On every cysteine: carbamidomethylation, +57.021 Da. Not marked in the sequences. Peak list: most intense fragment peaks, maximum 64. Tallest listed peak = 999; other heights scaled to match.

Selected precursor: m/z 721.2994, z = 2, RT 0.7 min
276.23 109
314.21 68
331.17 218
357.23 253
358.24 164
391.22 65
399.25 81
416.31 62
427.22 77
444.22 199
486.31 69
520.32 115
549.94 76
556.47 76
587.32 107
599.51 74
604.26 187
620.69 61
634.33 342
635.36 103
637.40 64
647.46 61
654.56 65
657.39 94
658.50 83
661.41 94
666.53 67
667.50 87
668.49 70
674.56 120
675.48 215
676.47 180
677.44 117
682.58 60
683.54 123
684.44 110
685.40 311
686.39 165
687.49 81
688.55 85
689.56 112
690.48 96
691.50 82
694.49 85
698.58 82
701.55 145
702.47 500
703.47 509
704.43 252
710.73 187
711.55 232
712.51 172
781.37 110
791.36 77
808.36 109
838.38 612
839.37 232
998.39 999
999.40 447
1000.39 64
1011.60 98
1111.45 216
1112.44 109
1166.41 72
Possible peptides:
* SNEICGFNEDTR (prob. 99%)
Formula: C57H88N18O24S; Theoretical neutral mass: 1440.5940 Da; Share of listed intensity explained: 47%; Residues the ladder does not order: S1-N2, T11-R12
Annotated peaks:
  998.39 y8+
  838.38 y7+
  999.40 y8+ iso1
  634.33 y5+
  839.37 y7+ iso1
  331.17 b3+
  1111.45 y9+
  444.22 b4+
  604.26 b5+
  520.32 y4+
  781.37 y6+
  808.36 b7+
  1112.44 y9+ iso1
  276.23 y2+
  587.32 b5-NH3+
  635.36 y5+ iso1
  661.41 b6+
  791.36 b7-NH3+
  427.22 b4-NH3+
  556.47 y9++
  1166.41 b10+
  314.21 b3-NH3+
  391.22 y3+
  416.31 a4+
  620.69 y10++

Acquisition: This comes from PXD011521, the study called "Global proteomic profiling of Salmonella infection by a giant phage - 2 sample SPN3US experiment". For digestion, trypsin was used. The spectra were recorded on LTQ Orbitrap Velos. Fragment tolerance: 0.5 m/z.